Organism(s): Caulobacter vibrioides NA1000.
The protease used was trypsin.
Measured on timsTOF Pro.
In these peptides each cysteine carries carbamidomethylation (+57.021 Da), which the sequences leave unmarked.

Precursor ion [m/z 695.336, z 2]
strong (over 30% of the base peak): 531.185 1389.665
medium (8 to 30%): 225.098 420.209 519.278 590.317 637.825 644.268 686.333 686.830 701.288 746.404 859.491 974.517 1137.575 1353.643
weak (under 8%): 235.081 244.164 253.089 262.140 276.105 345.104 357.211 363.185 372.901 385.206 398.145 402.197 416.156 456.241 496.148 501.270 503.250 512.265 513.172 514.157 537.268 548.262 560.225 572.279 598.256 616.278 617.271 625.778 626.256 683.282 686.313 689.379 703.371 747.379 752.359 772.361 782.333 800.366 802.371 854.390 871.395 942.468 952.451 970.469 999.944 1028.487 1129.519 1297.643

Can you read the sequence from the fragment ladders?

The precursor at m/z 695.336, charge 2+, has a neutral mass of 1388.657 Da.

For the y series, read from the C-terminus and start from water plus a proton (19.018):
y2 262.140: +243.122 = a mass that would fit D + K, or R + S
y3 363.185: +101.045 = T
y4 420.209: +57.024 = G
y5 519.278: +99.069 = V
y6 590.317: +71.039 = A
y7 689.379: +99.062 = V
y8 746.404: +57.025 = G
y9 859.491: +113.087 = L/I
y10 974.517: +115.026 = D
y11 1137.575: +163.058 = Y
Spacing between the final y ion and MH+: 252.09 = a mass that would fit D + H

Reading from the N-terminal end, the b series starts at a proton (1.007):
b2 253.089: +252.082 = a mass that would fit D + H
b3 416.156: +163.067 = Y
b4 531.185: +115.029 = D
b5 644.268: +113.083 = L/I
b6 701.288: +57.020 = G
b7 800.366: +99.078 = V
b8 871.395: +71.029 = A
b9 970.469: +99.074 = V

Reading, N- to C-terminus: [252.082 Da]YDLGVAVGT[243.122 Da] (unresolved stretches are given as masses). L is written for L/I.

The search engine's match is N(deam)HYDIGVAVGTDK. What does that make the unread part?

Gap 252.082 -> N(deam)H (252.086)
Gap 243.122 -> DK (243.122)
Its calculated mass is 1388.657 Da, and the precursor gives 1388.657.

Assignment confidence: 0.99
Fragment assignments: 225.098 = a2 | 235.081 = b2-H2O | 253.089 = b2 | 262.140 = y2 | 363.185 = y3 | 385.206 = int. DIGV | 398.145 = b3-H2O | 402.197 = y4-H2O | 416.156 = b3 | 420.209 = y4 | 501.270 = y5-H2O | 513.172 = b4-H2O | 514.157 = b4-NH3 | 519.278 = y5 | 531.185 = b4 | 590.317 = y6 | 626.256 = b5-H2O | 637.825 = y12²⁺ | 644.268 = b5 | 683.282 = b6-H2O | 686.333 = prec-H2O²⁺ | 686.830 = prec-NH3²⁺ | 689.379 = y7 | 701.288 = b6 | 746.404 = y8 | 772.361 = a7 | 782.333 = b7-H2O | 800.366 = b7 | 859.491 = y9 | 871.395 = b8 | 942.468 = a9 | 952.451 = b9-H2O | 970.469 = b9 | 974.517 = y10 | 1137.575 = y11 | 1389.665 = prec